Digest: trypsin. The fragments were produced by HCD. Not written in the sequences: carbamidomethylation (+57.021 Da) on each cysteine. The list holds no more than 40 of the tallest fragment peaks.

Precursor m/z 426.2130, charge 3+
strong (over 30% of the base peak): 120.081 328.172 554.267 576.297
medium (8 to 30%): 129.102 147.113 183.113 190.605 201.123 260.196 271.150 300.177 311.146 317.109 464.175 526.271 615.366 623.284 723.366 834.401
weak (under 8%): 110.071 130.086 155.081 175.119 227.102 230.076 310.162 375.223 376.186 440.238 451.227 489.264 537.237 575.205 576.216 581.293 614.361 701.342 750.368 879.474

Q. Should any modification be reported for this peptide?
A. No, none to report.

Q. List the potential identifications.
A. RNGPEFSNDIK [confident, 99%]

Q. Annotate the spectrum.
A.
b3 328.172
b5 554.267
immonium F 120.081
y5 576.297
y6 723.366
y2 260.196
y1 147.113
int. SND 317.109
a5 526.271
y1-H2O 129.102
a3 300.177
int. FSND 464.175
b2 271.150
y7-H2O 834.401
b3-NH3 311.146
y1-NH3 130.086
y4 489.264
int. PE 227.102
b5-NH3 537.237
int. GP 155.081
b6 701.342
int. ND 230.076
b3-H2O 310.162
y3 375.223

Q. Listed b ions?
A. b2, b3, b5 and b6.

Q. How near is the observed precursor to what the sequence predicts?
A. A theoretical m/z of 426.2142 puts the error at -2.8 ppm.

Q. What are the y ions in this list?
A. y1, y2, y3, y4, y5 and y6.

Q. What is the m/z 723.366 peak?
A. m/z 723.366 corresponds to y6, i.e. the last 6 residues (FSNDIK), charge 1+.